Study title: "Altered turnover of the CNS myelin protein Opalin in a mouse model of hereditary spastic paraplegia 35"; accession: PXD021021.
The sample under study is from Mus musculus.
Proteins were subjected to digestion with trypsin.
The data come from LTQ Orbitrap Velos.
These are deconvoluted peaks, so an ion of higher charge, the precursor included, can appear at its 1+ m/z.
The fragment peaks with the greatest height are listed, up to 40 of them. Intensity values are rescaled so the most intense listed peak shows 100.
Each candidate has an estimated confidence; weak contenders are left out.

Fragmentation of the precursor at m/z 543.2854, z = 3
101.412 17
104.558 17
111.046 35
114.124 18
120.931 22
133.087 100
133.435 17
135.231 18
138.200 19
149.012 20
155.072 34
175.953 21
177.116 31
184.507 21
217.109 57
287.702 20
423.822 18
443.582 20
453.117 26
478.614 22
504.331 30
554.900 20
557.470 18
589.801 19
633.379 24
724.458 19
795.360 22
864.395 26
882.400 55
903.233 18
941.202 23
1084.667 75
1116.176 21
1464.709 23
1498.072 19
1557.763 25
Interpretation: (+229.16)-C(+71.04)FEDSLEQK(+229.16) - 0.90
Modified residues: a TMT 6/10/11-plex tag on the N-terminus, propionamide on C1 and a TMT 6/10/11-plex tag on K9 | Chemical formula: C65[13C]8H116N14[15N]2O23S | Calculated mass: 1626.8329 Da | Explained intensity: 13% | Protein match: Reticulon-4 (Rtn4, Q99P72) | Residues: 404-412 | Neutral mass: 1626.834 Da | Order taken from the database: C1-D4, Q8-K9
Labelled peaks: 504.331 y2, 633.379 y3, 795.360 b4, 882.400 b5